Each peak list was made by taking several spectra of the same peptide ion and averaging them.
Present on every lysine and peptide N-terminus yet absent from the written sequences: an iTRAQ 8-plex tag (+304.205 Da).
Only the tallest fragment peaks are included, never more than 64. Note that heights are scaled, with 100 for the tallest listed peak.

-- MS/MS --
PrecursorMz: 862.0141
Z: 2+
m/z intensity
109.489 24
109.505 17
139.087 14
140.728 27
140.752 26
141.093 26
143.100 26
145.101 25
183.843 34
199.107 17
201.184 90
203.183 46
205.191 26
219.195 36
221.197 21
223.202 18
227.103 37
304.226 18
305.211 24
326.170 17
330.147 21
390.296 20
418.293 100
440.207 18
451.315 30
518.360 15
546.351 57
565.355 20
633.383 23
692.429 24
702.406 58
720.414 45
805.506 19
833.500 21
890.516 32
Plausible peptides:
#1 LQSSIPEVNK | 50%
#2 LQSSLPEVNK | 50%
These differ only by I and L, which have the same mass.
Fragment ions for the first candidate: 305.211: intact tag, 326.170: int. PEV, 390.296: a1, 418.293: b1, 440.207: int. PEVN, 451.315: y1, 518.360: a2, 546.351: b2, 565.355: y2, 633.383: b3, 692.429: a4, 702.406: b4-H2O, 720.414: b4, 805.506: a5, 833.500: b5, 890.516: y5

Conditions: The biological material was derived from Arabidopsis thaliana. Fragmentation mode: HCD.